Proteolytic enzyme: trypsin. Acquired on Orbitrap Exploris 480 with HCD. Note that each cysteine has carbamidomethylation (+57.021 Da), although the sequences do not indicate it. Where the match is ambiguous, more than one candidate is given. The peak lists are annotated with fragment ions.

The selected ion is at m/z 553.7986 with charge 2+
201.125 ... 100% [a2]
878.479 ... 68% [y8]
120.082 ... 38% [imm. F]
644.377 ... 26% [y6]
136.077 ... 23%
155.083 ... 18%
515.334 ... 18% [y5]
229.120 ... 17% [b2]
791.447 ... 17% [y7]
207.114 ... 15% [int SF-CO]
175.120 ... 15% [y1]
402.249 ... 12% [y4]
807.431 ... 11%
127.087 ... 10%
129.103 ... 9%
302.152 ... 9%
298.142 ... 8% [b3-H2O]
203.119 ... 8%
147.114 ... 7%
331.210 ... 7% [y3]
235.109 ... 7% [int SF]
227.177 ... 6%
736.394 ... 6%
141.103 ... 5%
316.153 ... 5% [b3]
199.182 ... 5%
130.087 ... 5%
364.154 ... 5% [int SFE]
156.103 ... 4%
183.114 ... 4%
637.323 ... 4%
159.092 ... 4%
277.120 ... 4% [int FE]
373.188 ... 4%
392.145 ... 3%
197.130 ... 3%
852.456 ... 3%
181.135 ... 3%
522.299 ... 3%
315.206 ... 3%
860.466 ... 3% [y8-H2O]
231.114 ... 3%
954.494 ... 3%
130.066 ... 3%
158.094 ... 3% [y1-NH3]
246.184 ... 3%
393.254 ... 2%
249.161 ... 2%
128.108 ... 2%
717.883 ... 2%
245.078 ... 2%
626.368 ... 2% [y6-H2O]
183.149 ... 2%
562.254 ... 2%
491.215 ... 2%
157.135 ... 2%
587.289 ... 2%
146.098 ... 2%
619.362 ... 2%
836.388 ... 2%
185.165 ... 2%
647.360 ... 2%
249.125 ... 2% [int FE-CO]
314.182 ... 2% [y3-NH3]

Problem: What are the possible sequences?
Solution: DISFELAGVR (near certain, 99%)